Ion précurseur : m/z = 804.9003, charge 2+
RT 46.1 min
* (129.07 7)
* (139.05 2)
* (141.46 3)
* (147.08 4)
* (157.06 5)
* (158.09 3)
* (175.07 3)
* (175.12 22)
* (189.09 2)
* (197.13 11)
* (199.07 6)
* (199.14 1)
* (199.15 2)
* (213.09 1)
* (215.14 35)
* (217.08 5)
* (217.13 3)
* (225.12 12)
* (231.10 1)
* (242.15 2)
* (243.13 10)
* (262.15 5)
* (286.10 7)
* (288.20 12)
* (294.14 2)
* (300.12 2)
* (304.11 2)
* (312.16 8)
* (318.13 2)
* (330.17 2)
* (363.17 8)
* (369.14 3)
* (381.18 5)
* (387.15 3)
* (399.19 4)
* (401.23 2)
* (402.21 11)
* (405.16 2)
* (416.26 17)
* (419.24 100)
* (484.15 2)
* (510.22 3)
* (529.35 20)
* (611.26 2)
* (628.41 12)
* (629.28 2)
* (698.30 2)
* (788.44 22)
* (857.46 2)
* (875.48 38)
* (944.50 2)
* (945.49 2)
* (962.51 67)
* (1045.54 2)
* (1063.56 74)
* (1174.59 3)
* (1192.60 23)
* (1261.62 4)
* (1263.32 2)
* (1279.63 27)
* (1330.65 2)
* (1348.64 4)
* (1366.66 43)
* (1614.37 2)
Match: ELSSETSSC(cam)VLQIR 0.99
Modifications: carbamidomethylation on C9 | Calculated mass: 1607.7825 Da | Intensity explained: 74% | Bonds covered: 12 of 13 | Observed mass: 1607.786 Da
Labelled peaks: {"147.08": "internal-SS-CO", "157.06": "internal-SS-H2O", "158.09": "y1-NH3", "175.07": "internal-SS", "175.12": "y1", "189.09": "internal-TS", "199.07": "internal-SE-H2O", "213.09": "internal-ET-H2O", "215.14": "a2", "217.08": "internal-SE", "225.12": "b2-H2O", "231.10": "internal-ET", "242.15": "internal-LQ", "243.13": "b2", "286.10": "internal-SSE-H2O", "288.20": "y2", "300.12": "internal-SET-H2O", "304.11": "internal-SSE", "312.16": "b3-H2O", "318.13": "internal-SET", "330.17": "b3", "399.19": "b4-H2O", "405.16": "internal-SSET", "416.26": "y3", "529.35": "y4", "628.41": "y5", "629.28": "b6-H2O", "788.44": "y6", "857.46": "y7-H2O", "875.48": "y7", "944.50": "y8-H2O", "945.49": "y8-NH3", "962.51": "y8", "1045.54": "y9-H2O", "1063.56": "y9", "1174.59": "y10-H2O", "1192.60": "y10", "1261.62": "y11-H2O", "1279.63": "y11", "1348.64": "y12-H2O", "1366.66": "y12"}

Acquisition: This one is from Schistosoma mansoni. Experimental condition: material: esophageal fragment; time: adult, 45 days after mouse infection. Enzyme: trypsin.